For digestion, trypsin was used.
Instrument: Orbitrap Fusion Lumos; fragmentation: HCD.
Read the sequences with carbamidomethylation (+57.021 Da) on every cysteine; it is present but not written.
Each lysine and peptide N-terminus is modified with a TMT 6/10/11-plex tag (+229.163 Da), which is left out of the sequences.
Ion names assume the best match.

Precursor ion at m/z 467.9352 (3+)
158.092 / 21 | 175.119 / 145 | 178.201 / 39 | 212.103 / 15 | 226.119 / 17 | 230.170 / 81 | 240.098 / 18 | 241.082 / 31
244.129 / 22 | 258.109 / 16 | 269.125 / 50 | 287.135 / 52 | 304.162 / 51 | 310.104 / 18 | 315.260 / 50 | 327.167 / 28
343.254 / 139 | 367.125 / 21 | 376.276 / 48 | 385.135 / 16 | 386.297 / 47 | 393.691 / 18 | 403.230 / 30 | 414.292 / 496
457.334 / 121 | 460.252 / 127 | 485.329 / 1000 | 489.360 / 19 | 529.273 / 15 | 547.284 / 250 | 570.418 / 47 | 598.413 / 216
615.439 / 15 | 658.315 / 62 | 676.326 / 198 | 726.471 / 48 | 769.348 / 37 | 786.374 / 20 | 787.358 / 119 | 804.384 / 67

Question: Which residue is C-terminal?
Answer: Arginine (R).

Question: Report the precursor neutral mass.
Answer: With 1.00728 as the proton mass, (m/z − 1.00728) × 3 = 1400.784 Da.

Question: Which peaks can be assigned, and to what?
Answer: 175.119: y1 +R, 304.162: y2 +E, 403.230: y3 +V, 460.252: y4 +G, 547.284: y5 +S, 676.326: y6 +E, 804.384: y7 +Q, 343.254: b1 +L, 414.292: b2 +A, 485.329: b3 +A, 598.413: b4 +I, 726.471: b5 +Q, 158.092: y1-NH3, 287.135: y2-NH3, 529.273: y5-H2O, 658.315: y6-H2O, 786.374: y7-H2O, 787.358: y7-NH3, 393.691: y7-H2O++, 315.260: a1, 386.297: a2, 457.334: a3, 570.418: a4, 226.119: internal-SGV-H2O, 240.098: internal-QE-H2O, 244.129: internal-SGV, 258.109: internal-QE, 230.170: whole tag

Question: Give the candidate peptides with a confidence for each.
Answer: LAAIQESGVER (99%)